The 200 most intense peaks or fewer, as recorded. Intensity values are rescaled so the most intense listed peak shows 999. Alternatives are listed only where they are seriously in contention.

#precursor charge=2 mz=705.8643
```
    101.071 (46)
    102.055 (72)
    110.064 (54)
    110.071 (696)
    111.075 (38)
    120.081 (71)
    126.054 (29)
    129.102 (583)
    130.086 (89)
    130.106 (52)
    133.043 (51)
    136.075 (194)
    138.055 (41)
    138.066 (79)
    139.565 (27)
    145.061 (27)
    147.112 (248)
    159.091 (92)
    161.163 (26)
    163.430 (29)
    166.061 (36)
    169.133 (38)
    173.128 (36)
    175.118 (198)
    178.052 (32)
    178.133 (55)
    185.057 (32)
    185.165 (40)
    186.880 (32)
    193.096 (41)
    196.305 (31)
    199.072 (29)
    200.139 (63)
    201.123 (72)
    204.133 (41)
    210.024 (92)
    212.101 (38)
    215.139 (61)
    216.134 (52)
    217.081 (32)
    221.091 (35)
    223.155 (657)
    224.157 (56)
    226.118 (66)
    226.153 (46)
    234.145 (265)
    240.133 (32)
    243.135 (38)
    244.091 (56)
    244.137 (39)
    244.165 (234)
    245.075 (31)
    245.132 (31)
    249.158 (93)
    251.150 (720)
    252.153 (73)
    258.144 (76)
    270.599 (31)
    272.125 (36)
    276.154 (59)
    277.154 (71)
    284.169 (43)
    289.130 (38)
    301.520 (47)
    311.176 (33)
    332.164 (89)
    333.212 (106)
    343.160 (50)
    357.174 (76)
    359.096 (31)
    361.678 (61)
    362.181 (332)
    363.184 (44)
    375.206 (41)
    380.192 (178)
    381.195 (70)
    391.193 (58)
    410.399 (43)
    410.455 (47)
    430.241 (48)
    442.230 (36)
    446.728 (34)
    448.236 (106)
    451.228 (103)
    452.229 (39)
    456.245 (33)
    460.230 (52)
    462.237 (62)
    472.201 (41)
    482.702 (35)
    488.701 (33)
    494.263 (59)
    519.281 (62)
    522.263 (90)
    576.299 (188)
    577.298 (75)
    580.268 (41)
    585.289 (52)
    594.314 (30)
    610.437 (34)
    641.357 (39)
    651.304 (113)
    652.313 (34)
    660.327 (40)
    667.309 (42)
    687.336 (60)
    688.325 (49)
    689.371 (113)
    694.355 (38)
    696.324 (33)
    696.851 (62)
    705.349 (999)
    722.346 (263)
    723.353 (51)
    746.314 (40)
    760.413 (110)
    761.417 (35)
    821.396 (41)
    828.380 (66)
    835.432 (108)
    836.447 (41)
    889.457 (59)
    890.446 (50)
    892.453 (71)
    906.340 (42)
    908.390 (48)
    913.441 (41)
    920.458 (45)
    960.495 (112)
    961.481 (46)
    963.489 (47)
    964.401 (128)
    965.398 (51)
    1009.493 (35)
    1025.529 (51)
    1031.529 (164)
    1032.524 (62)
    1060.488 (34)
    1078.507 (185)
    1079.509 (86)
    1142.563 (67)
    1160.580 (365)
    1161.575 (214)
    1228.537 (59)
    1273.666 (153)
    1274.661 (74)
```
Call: HLEAAEALGADVSK
Estimated confidence: confident, 99%
Modifications: none | Elemental formula: C60H99N17O22 | Theoretical neutral mass: 1409.7151 Da | Mass error: -0.7 ppm | Share of listed intensity explained: 59% | Bond coverage: 13 of 13 | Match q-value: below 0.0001 | Residues the ladder does not order: none
Annotation: 102.055: imm. E, 110.071: imm. H, 111.075: imm. H isotope, 129.102: y1-H2O, 130.086: y1-NH3, 130.106: y1-H2O isotope, 147.112: y1, 215.139: internal-LE-CO, 216.134: y2-H2O, 223.155: a2, 224.157: a2 isotope, 234.145: y2, 243.135: internal-LE, 244.091: internal-GAD, 251.150: b2, 252.153: b2 isotope, 272.125: internal-EAA, 333.212: y3, 343.160: internal-AAEA, 357.174: internal-LGAD, 361.678: b7 2+, 362.181: b3-H2O, 363.184: b3-H2O isotope, 380.192: b3, 381.195: b3 isotope, 446.728: b9 2+, 448.236: y4, 451.228: b4, 452.229: b4 isotope, 519.281: y5, 522.263: b5, 576.299: y6, 577.298: y6 isotope, 651.304: b6, 652.313: b6 isotope, 689.371: y7, 694.355: a7, 696.851: prec-H2O 2+, 722.346: b7, 723.353: b7 isotope, 760.413: y8, 761.417: y8 isotope, 835.432: b8, 889.457: y9, 892.453: b9, 960.495: y10, 963.489: b10, 1031.529: y11, 1032.524: y11 isotope, 1060.488: b11-H2O, 1078.507: b11, 1079.509: b11 isotope, 1142.563: y12-H2O, 1160.580: y12, 1161.575: y12 isotope, 1273.666: y13, 1274.661: y13 isotope

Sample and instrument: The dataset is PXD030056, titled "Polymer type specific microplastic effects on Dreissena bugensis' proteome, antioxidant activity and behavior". Sample species: Dreissena rostriformis bugensis. Sample details: material: digestive gland. Cleaved with trypsin. The mass spectrometer was Q Exactive HF-X.